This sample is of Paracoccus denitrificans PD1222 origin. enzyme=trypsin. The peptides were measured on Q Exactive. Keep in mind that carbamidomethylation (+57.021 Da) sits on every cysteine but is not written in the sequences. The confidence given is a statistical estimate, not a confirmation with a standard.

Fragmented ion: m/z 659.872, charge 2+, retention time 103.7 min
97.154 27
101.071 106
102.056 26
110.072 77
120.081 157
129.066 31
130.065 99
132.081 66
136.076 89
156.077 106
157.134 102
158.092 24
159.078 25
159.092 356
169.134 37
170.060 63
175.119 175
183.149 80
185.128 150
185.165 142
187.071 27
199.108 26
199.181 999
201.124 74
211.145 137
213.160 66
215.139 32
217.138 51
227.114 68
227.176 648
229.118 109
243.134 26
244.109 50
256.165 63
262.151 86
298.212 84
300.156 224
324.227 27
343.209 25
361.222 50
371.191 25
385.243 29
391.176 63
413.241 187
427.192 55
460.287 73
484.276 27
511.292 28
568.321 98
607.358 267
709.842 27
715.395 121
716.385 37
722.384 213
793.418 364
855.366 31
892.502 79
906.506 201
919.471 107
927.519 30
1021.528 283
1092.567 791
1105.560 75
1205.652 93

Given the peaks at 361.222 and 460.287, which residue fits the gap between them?
The gap is 99.065, which matches valine (V), residue mass 99.068.

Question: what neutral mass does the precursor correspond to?
1317.729 Da, from (m/z − 1.00728) × 2.

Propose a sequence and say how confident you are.
1) ILADLADFVVSR, secure

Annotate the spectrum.
120.08: imm. F; 157.13: int. LA-CO; 158.09: y1-NH3; 159.08: int. AD-CO; 175.12: y1; 185.13: int. LA; 187.07: int. AD; 199.18: a2; 201.12: int. DL-CO; 227.18: b2; 229.12: int. DL; 262.15: y2; 298.21: b3; 300.16: int. LAD; 343.21: y3-H2O; 361.22: y3; 371.19: int. ADLA; 385.24: a4; 413.24: b4; 460.29: y4; 607.36: y5; 722.38: y6; 793.42: y7; 906.51: y8; 1021.53: y9; 1092.57: y10; 1205.65: y11

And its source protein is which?
Octaprenyl diphosphate synthase (Pden_2031, A1B3M9), residues 320 to 331.

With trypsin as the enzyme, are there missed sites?
There are none.

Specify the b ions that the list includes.
b2, b3 and b4.

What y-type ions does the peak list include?
y1, y2, y3, y4, y5, y6, y7, y8, y9, y10 and y11.